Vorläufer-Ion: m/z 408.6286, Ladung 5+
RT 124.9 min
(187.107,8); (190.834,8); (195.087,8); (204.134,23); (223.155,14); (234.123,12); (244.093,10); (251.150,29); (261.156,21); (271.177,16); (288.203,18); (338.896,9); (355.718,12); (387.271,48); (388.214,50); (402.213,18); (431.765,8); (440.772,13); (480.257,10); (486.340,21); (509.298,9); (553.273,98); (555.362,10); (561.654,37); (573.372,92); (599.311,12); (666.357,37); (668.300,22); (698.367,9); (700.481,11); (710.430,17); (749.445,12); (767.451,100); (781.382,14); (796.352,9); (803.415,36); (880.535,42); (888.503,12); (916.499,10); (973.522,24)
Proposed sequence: LGADPSRPDLHLGHSVVLR [0.99]
Chemical formula: C89H147N29O26
Precursor error: -0.3 ppm
Cleavages seen: 9 of 18
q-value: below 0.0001
Taxon: Chlorobaculum tepidum
Precursor neutral mass: 2038.107 Da
Stretches of unproven order: L1-D4, P5-L10, L18-R19
Fragment matches:
y(2): 288.203
y(3): 387.271
y(4): 486.340
y(5): 573.372
y(6): 710.430
y(6)^2: 355.718
y(7): 767.451
y(8): 880.535
y(8)^2: 440.772
y(9)^2: 509.298
y(15)^3: 561.654
y(2)-17: 271.177
y(5)-18: 555.362
y(7)-18: 749.445
y(8)-18^2: 431.765
internal-SV: 187.107
internal-GH: 195.087
internal-LH-28: 223.155
internal-GAD: 244.093
internal-LH: 251.150
internal-PSRPD: 553.273
internal-PSRPDL: 666.357

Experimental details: This sample is of Chlorobaculum tepidum TLS origin. Recorded for this sample: material: whole cell lysate; time: 40 hours post incubation. Proteolytic enzyme: trypsin. Fragmentation method: HCD.